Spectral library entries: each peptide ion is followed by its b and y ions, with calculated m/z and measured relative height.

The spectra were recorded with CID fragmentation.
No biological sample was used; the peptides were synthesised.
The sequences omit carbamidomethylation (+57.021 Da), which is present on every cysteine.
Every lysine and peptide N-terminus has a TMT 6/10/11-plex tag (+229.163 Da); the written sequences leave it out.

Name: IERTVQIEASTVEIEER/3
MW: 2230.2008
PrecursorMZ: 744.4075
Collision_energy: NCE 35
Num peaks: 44
304.162 37 y2
314.703 4 b3(2+)
343.254 4 b1
414.761 5 b5(2+)
433.204 4 y3
472.297 7 b2
478.790 19 b6(2+)
535.332 12 b7(2+)
546.288 31 y4
581.783 3 y10(2+)
599.853 55 b8(2+)
628.398 4 b3
635.372 24 b9(2+)
638.325 2 y11(2+)
675.331 17 y5
678.888 53 b10(2+)
702.354 8 y12(2+)
729.446 42 b4
751.888 2 y13(2+)
774.399 15 y6
778.946 17 b12(2+)
802.412 2 y14(2+)
828.514 7 b5
843.467 66 b13(2+)
875.447 12 y7
900.009 32 b14(2+)
944.984 6 y16(2+)
956.573 5 b6
962.479 21 y8
964.531 100 b15(2+)
1029.052 50 b16(2+)
1033.516 25 y9
1069.657 7 b7
1162.559 13 y10
1198.699 3 b8
1269.736 3 b9
1275.643 6 y11
1356.768 3 b10
1403.701 2 y12
1457.816 1 b11
1502.770 2 y13
1556.885 2 b12
1603.817 2 y14
1685.927 2 b13

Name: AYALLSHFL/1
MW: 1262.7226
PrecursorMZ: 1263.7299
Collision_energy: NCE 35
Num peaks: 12
464.271 13 b2
503.261 2 y4
535.308 30 b3
616.345 1 y5
648.392 57 b4
729.429 3 y6
761.476 78 b5
800.466 5 y7
848.508 71 b6
963.530 8 y8
985.567 55 b7
1132.635 100 b8

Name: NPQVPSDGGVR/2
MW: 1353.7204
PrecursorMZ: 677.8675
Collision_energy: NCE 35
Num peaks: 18
344.213 49 b1
388.230 100 y4
441.266 2 b2
457.738 1 y9(2+)
503.257 2 y5
506.265 2 y10(2+)
569.324 25 b3
590.289 2 y6
668.393 50 b4
687.342 32 y7
786.410 11 y8
852.478 2 b6
914.469 2 y9
967.505 79 b7
1011.522 82 y10
1024.526 1 b8
1081.548 4 b9
1180.616 5 b10

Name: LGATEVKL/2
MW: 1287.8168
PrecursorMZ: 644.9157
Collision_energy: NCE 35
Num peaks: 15
343.254 28 b1
400.276 17 b2
445.281 1 y6(2+)
471.313 18 b3
473.792 4 y7(2+)
489.360 24 y2
572.361 11 b4
579.368 77 b7(2+)
588.428 100 y3
701.403 25 b5
717.471 8 y4
800.472 12 b6
818.518 18 y5
889.556 7 y6
946.577 23 y7

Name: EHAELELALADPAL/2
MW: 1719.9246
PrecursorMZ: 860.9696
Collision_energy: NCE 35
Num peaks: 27
300.192 24 y3
359.213 1 b1
415.219 15 y4
486.256 3 y5
526.285 55 b7(2+)
561.803 96 b8(2+)
567.309 3 b3
599.340 33 y6
618.345 41 b9(2+)
653.864 28 b10(2+)
670.377 9 y7
681.867 5 y13(2+)
696.351 8 b4
711.377 100 b11(2+)
759.904 21 b12(2+)
783.461 6 y8
795.422 64 b13(2+)
809.435 8 b5
912.504 1 y9
938.478 13 b6
1025.588 3 y10
1051.562 19 b7
1122.599 30 b8
1154.630 1 y11
1235.683 25 b9
1306.720 27 b10
1421.747 67 b11